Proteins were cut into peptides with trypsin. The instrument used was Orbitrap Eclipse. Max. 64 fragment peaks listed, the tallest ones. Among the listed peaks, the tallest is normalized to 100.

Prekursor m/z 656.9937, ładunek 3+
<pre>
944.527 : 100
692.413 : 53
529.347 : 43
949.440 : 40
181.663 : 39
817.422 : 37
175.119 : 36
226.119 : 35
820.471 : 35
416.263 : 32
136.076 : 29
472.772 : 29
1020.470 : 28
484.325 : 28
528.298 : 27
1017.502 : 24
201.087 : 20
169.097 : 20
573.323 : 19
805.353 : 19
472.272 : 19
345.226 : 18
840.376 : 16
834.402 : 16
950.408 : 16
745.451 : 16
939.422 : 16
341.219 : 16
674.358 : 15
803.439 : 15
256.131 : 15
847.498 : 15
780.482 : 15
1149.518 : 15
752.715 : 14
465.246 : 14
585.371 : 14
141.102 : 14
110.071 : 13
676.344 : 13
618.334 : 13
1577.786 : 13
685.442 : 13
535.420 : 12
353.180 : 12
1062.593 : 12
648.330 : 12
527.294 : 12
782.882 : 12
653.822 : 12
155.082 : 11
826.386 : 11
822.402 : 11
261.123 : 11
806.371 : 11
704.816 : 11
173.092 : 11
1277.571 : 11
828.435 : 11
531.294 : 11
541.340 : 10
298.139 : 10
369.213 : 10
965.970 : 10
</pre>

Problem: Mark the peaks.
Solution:
- y1+ +R, 175.119
- y3+ +AV, 345.226
- y4+ +A, 416.263
- y5+ +L, 529.347
- y6+ +Y, 692.413
- y7+ +Q, 820.471
- b4+, 472.272
- b5+ +T, 573.323
- b6+ +T, 674.358
- b7+ +C(cam), 834.402
- b8+ +D, 949.440
- b9+ +A, 1020.470
- b10+ +E, 1149.518
- b11+ +Q, 1277.571
- y7-NH3+, 803.439
- Y immonium, 136.076

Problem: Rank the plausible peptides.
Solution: RMIATTC(cam)DAEQYLAAVR - confident, 99%

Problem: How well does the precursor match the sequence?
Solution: Theoretical m/z 656.9925; mass error +1.8 ppm.

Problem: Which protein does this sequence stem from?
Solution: Conserved protein (Rv0455c, O53740), residues 41 to 57.

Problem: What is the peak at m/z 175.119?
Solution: m/z 175.119 is assigned as y1+, that is, the last residue (R), charge 1+.

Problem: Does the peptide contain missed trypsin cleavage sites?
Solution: missed=1; after R1.